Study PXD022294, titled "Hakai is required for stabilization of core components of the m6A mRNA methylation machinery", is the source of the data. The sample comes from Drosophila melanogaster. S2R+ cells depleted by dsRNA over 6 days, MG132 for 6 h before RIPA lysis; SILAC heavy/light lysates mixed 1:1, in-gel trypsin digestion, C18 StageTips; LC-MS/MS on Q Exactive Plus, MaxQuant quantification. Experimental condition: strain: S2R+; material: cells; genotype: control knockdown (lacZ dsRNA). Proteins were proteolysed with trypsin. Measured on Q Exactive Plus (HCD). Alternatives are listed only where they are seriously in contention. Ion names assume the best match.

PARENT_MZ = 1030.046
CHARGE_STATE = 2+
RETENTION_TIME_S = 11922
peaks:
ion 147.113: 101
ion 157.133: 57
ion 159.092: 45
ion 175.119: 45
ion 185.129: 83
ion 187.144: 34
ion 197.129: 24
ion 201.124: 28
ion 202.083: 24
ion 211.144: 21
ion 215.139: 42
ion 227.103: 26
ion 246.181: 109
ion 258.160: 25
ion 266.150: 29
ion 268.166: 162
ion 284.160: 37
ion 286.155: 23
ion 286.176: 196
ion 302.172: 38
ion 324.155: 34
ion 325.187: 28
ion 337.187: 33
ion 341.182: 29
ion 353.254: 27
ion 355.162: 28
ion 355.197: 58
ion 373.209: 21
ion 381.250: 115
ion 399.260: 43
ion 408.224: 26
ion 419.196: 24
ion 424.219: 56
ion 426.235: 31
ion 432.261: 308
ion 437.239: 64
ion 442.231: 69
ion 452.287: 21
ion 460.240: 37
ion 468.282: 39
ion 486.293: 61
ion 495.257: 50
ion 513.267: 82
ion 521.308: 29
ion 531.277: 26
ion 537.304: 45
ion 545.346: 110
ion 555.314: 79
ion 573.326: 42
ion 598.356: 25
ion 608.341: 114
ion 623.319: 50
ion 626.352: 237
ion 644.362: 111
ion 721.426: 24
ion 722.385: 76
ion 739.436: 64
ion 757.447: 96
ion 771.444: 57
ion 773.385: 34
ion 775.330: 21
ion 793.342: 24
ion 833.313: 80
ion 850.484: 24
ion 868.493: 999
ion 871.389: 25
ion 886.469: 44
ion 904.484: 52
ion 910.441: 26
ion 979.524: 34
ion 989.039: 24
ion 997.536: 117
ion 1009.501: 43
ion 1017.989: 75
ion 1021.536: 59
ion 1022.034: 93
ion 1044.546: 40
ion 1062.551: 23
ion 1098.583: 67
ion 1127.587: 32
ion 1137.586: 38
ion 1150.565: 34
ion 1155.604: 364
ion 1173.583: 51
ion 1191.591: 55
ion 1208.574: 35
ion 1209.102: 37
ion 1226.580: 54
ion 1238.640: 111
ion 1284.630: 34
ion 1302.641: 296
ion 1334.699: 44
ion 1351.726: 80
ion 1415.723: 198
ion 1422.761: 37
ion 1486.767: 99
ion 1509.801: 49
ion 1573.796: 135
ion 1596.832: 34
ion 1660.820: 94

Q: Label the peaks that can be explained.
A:
147.113  y1
157.133  a2
159.092  imm(W)
185.129  b2
187.144  int. IT-CO
197.129  int. IT-H2O
201.124  int. LS
215.139  int. IT
227.103  int. EP
246.181  y2
258.160  int. WV-CO
268.166  b3-H2O
284.160  int. TLS-H2O
286.155  int. WV
286.176  b3
302.172  int. TLS
324.155  int. EPP
381.250  b4-H2O
399.260  b4
419.196  int. SAIM(ox)
432.261  y3
437.239  int. PPEI
468.282  b5-H2O
486.293  b5
545.346  y4
555.314  b6-H2O
573.326  b6
623.319  int. PPEIW
626.352  b7-H2O
644.362  b7
722.385  int. PPEIWV
739.436  b8-H2O
757.447  b8
771.444  y6
850.484  y7-H2O
868.493  y7
886.469  b9-H2O
904.484  b9
979.524  y8-H2O
997.536  y8
1021.536  precursor-NH3++
1022.034  precursor-NH3++ isotope
1044.546  b11-H2O
1062.551  b11
1098.583  y9
1137.586  y10-H2O
1155.604  y10
1173.583  b12-H2O
1191.591  b12
1238.640  y11-CH4SO
1284.630  y11-H2O
1302.641  y11
1351.726  y12-CH4SO
1415.723  y12
1422.761  y13-CH4SO
1486.767  y13
1509.801  y14-CH4SO
1573.796  y14
1596.832  y15-CH4SO
1660.820  y15

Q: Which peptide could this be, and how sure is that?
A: AITLSSAIM(ox)GTEPPEIWVK
Match confidence: firm